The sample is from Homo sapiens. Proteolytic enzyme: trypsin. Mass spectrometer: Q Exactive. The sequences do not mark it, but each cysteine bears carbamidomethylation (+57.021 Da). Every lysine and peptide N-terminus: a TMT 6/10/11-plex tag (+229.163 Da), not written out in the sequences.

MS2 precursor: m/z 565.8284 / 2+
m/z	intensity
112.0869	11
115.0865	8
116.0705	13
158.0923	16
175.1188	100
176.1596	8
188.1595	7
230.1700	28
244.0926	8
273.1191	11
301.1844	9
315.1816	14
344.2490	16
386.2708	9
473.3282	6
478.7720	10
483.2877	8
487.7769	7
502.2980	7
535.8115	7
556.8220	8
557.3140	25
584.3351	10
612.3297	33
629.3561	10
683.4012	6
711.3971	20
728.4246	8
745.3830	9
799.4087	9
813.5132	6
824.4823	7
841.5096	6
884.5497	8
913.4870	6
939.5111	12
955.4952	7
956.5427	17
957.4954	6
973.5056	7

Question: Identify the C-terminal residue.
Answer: Arginine, symbol R.

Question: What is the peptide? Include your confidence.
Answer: RNEVLDR (0.99)

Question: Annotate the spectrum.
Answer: 112.0869 Imm-R-NH3; 158.0923 y1-NH3; 175.1188 y1; 230.1700 tag ion; 244.0926 int(NE); 273.1191 y2-NH3; 386.2708 b1; 478.7720 b6++; 483.2877 b2-NH3; 502.2980 y4; 556.8220 parent-H2O++; 557.3140 parent-NH3++; 612.3297 b3-NH3; 629.3561 b3; 711.3971 b4-NH3; 728.4246 b4; 745.3830 y6; 813.5132 a5; 824.4823 b5-NH3; 841.5096 b5; 939.5111 b6-NH3; 956.5427 b6

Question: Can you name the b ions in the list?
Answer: b1, b3, b4, b5 and b6.